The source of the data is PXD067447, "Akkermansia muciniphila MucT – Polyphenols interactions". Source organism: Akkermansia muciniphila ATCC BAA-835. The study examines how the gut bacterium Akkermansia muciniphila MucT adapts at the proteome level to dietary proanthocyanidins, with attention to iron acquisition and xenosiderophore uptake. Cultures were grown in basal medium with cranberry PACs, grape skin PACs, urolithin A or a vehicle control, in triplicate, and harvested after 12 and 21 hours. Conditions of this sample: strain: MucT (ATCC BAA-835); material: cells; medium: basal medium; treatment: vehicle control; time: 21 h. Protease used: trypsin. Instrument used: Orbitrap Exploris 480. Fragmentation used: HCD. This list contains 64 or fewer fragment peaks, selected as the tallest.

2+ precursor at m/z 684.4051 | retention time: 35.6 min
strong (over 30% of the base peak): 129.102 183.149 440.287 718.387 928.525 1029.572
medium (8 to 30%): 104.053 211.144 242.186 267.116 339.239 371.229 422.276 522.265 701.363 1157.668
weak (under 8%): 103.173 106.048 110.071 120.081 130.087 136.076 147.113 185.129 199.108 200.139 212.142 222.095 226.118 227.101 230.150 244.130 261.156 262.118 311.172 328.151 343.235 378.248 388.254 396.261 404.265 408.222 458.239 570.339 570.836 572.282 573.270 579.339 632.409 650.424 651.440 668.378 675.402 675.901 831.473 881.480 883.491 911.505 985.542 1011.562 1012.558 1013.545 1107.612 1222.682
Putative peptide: PLKTPIPVNFNK, very high, 99%
Mods: none | Chemical formula: C65H106N16O16 | Calculated mass: 1366.7973 Da | Precursor error: -1.2 ppm | Intensity explained: 82% | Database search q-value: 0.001 | Protein match: Cell division protein FtsA (Amuc_1101, B2UR42) | Position in protein: 583-594 | Taxon: Akkermansia muciniphila
Peak annotations: y1 147.11; y2 261.16; y3 408.22; y4 522.27; y6 718.39; y7 831.47; y8 928.53; y9 1029.57; y10 1157.67; y10^2+ 579.34; b2 211.14; b3 339.24; b4 440.29; b6 650.42; y1-H2O 129.10; y1-NH3 130.09; y2-NH3 244.13; y6-NH3 701.36; y8-NH3 911.51; y9-H2O 1011.56; b4-H2O 422.28; b6-H2O 632.41; a2 183.15; prec-H2O^2+ 675.40; internal-TP 199.11; internal-KT 230.15; internal-LK 242.19; internal-NF 262.12; internal-PVN 311.17; internal-LKT 343.24; internal-PVNF 458.24; internal-PVNFN 572.28; internal-PIPVNF 668.38; F immonium 120.08; prec-H2O^2+ isotope 675.90; y9-H2O isotope 1012.56